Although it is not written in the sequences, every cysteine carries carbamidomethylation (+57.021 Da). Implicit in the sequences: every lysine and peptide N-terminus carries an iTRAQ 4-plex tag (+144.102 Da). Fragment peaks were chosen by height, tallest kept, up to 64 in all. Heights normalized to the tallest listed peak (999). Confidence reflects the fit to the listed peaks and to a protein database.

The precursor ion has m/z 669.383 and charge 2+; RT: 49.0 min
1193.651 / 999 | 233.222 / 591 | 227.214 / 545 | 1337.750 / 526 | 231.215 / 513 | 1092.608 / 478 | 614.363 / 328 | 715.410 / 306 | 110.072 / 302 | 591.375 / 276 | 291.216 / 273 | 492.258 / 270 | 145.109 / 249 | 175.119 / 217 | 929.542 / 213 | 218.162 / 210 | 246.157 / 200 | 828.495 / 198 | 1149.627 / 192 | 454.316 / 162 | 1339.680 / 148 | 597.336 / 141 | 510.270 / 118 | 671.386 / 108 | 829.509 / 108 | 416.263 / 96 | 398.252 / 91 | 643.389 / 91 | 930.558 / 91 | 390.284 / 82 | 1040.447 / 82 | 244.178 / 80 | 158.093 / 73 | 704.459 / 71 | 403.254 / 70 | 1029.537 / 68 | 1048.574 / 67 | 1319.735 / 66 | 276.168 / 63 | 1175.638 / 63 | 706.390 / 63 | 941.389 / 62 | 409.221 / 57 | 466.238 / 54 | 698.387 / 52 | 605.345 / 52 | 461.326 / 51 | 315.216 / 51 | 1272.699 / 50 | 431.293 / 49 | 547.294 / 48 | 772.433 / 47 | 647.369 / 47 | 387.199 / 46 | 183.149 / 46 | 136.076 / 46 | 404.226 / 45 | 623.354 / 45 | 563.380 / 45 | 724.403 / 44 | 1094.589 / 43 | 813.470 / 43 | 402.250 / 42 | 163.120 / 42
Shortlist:
- TYTITPIGTAR: high, 99%
Theoretical neutral mass: 1336.7473 Da
Explained intensity: 40%
Cleavages seen: 8 of 10
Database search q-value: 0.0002
From protein: Methyltransferase (yaeB, A0AB74ED78)
Protein positions: 2-12
Organism: Neisseria gonorrhoeae
Marked peaks:
- 136.076: immonium Y
- 145.109: cleaved tag
- 158.093: y1-NH3
- 175.119: y1
- 218.162: a1
- 246.157: b1
- 387.199: y4-NH3
- 404.226: y4
- 409.221: b2
- 492.258: b3-H2O
- 510.270: b3
- 597.336: y6-NH3
- 605.345: b4-H2O
- 614.363: y6
- 623.354: b4
- 698.387: y7-NH3
- 706.390: b5-H2O
- 715.410: y7
- 724.403: b5
- 828.495: y8
- 929.542: y9
- 1092.608: b9
- 1337.750: prec

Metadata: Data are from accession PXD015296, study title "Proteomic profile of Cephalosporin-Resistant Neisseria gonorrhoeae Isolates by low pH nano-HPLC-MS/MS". Organism(s): Neisseria gonorrhoeae. Conditions of this sample: material: cells; medium: GC agar; time: 20 h growth; extract: whole-cell lysate, tryptic peptides; itraq channels: reference strain ATCC 49226 (114) and three cephalosporin-resistant clinical isolates (115, 116, 117). The protease used was trypsin. For these measurements the instrument was Q Exactive.